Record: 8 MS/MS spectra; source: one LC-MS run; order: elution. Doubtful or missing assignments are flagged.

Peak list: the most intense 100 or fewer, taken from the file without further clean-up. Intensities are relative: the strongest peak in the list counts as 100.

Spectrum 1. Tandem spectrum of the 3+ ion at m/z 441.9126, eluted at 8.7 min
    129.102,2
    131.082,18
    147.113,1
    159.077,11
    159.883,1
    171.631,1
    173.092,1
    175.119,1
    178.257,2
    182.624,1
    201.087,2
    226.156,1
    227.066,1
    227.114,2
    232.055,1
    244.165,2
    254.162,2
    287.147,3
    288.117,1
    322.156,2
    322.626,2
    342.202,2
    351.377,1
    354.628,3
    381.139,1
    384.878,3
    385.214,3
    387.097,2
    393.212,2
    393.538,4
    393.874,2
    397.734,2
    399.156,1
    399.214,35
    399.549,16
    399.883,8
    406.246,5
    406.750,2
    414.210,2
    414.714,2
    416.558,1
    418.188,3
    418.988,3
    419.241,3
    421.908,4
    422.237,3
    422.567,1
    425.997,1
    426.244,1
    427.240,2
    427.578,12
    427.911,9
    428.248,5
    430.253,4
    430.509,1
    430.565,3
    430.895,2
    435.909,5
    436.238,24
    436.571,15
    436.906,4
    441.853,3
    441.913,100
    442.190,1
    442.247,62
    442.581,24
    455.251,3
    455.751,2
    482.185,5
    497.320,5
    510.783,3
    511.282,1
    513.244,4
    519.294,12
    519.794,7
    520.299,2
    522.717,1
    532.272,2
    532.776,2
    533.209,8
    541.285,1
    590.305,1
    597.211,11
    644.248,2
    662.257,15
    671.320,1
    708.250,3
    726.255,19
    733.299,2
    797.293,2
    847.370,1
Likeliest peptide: [Carbamyl]-SRPETGRPRPK [moderate, 65%]
Fragment assignments: y1-H2O at 129.102, y1 at 147.113, y2-H2O at 226.156, y2 at 244.165, b2 at 287.147, int ETG at 288.117, y7-NH3²⁺ at 397.734, y7²⁺ at 406.246, y7²⁺ M+1 at 406.750, b7²⁺ at 414.210, b7²⁺ M+1 at 414.714, precursor-H2O³⁺ at 435.909, precursor-NH3³⁺ at 436.238, precursor-NH3³⁺ M+1 at 436.571, precursor-NH3³⁺ M+2 at 436.906, precursor³⁺ at 441.913, precursor³⁺ M+1 at 442.247, precursor³⁺ M+2 at 442.581, y4 at 497.320, y9-NH3²⁺ at 510.783, y9-NH3²⁺ M+1 at 511.282, b4 at 513.244, y9²⁺ at 519.294, y9²⁺ M+1 at 519.794, y9²⁺ M+2 at 520.299, b9-NH3²⁺ at 532.272, b9-NH3²⁺ M+1 at 532.776, b6 at 671.320

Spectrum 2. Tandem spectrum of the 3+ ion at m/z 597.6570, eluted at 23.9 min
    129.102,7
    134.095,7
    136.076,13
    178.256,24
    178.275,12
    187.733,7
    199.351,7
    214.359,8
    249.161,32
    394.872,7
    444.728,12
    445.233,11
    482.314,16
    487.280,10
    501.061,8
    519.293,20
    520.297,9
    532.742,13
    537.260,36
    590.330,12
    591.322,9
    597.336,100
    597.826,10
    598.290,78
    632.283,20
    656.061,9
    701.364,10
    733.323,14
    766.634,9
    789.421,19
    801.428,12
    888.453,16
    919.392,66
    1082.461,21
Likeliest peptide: RKTTAASGDLAQAPGAFK at M+1 [low, 60%]
Fragment assignments: y1-H2O at 129.102, b9²⁺ at 444.728, b9²⁺ M+1 at 445.233, y5 at 519.293, y5 M+1 at 520.297, y6 at 590.330, precursor-H2O³⁺ at 591.322, y7-NH3 at 701.364, y8 at 789.421, b9 at 888.453

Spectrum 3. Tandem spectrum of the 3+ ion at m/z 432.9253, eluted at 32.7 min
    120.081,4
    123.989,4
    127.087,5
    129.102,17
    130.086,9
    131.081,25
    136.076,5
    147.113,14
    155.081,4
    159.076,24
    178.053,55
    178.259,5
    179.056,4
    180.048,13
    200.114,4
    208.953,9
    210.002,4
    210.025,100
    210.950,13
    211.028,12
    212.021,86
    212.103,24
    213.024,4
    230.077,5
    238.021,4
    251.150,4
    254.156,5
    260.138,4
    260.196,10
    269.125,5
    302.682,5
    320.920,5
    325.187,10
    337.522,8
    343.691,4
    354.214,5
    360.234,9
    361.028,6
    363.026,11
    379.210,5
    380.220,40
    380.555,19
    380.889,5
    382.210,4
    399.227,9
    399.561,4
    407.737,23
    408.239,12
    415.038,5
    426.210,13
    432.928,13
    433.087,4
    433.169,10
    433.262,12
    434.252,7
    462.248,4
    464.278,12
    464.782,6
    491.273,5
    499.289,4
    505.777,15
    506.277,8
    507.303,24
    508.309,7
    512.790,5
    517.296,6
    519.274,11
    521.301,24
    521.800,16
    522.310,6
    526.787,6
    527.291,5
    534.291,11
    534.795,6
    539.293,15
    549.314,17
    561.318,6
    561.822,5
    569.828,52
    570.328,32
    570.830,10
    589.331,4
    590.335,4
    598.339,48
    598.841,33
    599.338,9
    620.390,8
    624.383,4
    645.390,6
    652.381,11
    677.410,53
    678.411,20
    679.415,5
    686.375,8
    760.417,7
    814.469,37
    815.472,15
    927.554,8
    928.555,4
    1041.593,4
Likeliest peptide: no peptide assigned

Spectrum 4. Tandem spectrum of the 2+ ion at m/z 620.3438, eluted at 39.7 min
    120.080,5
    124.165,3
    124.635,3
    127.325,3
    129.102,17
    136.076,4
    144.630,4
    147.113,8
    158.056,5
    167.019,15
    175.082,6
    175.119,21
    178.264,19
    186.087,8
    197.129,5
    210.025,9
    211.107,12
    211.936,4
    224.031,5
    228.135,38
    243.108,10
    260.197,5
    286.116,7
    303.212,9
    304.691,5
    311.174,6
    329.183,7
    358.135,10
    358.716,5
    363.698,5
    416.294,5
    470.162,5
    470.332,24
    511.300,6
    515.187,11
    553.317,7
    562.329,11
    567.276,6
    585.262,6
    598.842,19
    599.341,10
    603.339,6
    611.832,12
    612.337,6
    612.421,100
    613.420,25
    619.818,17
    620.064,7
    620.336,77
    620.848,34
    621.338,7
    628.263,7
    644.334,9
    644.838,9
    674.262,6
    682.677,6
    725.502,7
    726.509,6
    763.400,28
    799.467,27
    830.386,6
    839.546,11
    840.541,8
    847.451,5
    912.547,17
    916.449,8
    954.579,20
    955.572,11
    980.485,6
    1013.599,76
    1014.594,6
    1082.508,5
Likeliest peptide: [Carbamyl]-GGQDNIPVLKR [high, 85%]
Calculated mass: 1238.6731 Da
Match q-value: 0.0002
Species: Mus musculus
Fragment assignments: b2 at 158.056, y1 at 175.119, b3 at 286.116, y2 at 303.212, int QDN at 358.135, y3 at 416.294, b5 at 515.187, precursor-NH3²⁺ at 611.832, precursor-NH3²⁺ M+1 at 612.337, y5 at 612.421, y5 M+1 at 613.420, b6 at 628.263, y6 at 725.502, y6 M+1 at 726.509, y7 at 839.546, y8 at 954.579

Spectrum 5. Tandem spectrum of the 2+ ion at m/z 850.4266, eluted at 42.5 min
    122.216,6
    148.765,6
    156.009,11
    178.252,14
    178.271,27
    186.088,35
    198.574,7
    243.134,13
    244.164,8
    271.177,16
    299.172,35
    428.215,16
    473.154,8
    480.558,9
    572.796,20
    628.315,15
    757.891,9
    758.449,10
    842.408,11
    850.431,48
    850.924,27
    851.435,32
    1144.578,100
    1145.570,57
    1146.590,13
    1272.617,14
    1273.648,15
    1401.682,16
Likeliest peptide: [Carbamyl]-AALEQPC[Carbamidomethyl]EGSLTRPK [low, 40%]
Fragment assignments: b2 at 186.088, int LE at 243.134, y2 at 244.164, a3 at 271.177, b3 at 299.172, b4 at 428.215, y10²⁺ at 572.796, y11-NH3²⁺ at 628.315, y13²⁺ at 757.891, y7 at 758.449, precursor²⁺ at 850.431, y10 at 1144.578, y11 at 1272.617, y12 at 1401.682

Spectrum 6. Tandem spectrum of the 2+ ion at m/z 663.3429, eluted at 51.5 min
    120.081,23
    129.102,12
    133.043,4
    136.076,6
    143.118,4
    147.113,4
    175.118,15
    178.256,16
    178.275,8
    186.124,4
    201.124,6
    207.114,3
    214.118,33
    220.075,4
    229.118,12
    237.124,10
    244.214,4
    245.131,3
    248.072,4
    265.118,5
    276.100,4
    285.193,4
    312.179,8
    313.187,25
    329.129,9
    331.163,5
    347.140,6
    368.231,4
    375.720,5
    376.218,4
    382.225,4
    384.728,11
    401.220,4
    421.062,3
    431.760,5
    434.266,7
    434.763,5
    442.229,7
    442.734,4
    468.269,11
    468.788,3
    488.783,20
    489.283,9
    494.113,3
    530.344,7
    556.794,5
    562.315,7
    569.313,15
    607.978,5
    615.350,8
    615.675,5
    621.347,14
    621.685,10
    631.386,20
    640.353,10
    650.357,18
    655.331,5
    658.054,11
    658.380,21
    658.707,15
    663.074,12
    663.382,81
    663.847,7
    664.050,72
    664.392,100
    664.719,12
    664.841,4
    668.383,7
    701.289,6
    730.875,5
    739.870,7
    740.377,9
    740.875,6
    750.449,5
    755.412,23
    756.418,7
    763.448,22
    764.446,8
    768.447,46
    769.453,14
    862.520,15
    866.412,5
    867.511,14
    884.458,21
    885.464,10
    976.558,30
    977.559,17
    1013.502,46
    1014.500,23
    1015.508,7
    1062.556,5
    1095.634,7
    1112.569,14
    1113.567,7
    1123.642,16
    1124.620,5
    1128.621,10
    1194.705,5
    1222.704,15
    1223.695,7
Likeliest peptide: [Carbamyl]-GIVEESVTGVHR [high, 85%]
Calculated mass: 1324.6735 Da
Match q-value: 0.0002
Fragment assignments: y1 at 175.118, a2 at 186.124, b2 at 214.118, a3 at 285.193, y2 at 312.179, b3 at 313.187, b4 at 442.229, y4 at 468.269, y10²⁺ at 556.794, y5 at 569.313, y6 at 668.383, y7 at 755.412, y7 M+1 at 756.418, y8 at 884.458, y8 M+1 at 885.464, y9 at 1013.502, y9 M+1 at 1014.500, y9 M+2 at 1015.508, y10 at 1112.569, y10 M+1 at 1113.567

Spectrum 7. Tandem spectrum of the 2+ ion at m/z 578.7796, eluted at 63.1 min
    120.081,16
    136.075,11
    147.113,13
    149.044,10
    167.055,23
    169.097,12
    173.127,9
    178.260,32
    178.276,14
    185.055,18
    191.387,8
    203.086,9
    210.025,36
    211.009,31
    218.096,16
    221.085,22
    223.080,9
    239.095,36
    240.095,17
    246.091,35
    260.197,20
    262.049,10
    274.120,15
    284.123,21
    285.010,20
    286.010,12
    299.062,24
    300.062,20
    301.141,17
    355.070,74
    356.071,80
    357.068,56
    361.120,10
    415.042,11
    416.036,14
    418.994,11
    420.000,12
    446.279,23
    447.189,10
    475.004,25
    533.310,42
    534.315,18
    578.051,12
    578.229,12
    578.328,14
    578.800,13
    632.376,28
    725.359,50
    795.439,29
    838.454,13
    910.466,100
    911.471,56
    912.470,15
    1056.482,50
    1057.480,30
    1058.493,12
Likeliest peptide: NMDMEKFLK at M+1 [high, 95%]
Calculated mass: 1154.5464 Da
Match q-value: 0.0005
Species: Mus musculus
Fragment assignments: immonium F at 120.081, y1 at 147.113, a2 at 218.096, b2 at 246.091, y2 at 260.197, b3 at 361.120, y6 at 795.439, y7 at 910.466, y7 M+1 at 911.471, y7 M+2 at 912.470

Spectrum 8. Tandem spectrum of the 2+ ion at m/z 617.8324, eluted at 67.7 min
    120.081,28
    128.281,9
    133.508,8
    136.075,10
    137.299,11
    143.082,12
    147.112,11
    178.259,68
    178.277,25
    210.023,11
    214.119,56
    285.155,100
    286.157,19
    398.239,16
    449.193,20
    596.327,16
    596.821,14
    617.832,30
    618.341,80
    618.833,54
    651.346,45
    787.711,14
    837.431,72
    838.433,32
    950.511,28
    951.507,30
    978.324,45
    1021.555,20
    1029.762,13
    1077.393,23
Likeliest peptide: [Carbamyl]-GIALWGGDKFK [moderate, 80%]
Fragment assignments: immonium F at 120.081, y1 at 147.112, b2 at 214.119, b3 at 285.155, b3 M+1 at 286.157, b4 at 398.239, precursor²⁺ at 617.832, y6 at 651.346, y7 at 837.431, y7 M+1 at 838.433, y8 at 950.511, y8 M+1 at 951.507, y9 at 1021.555

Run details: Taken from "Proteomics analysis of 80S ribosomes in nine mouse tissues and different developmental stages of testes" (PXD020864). The analysed material came from Mus musculus. The sample: material: brain; time: adult; extract: 80S ribosome (monosome) proteins. Proteins were digested with trypsin. Setup: Orbitrap Fusion Lumos, HCD.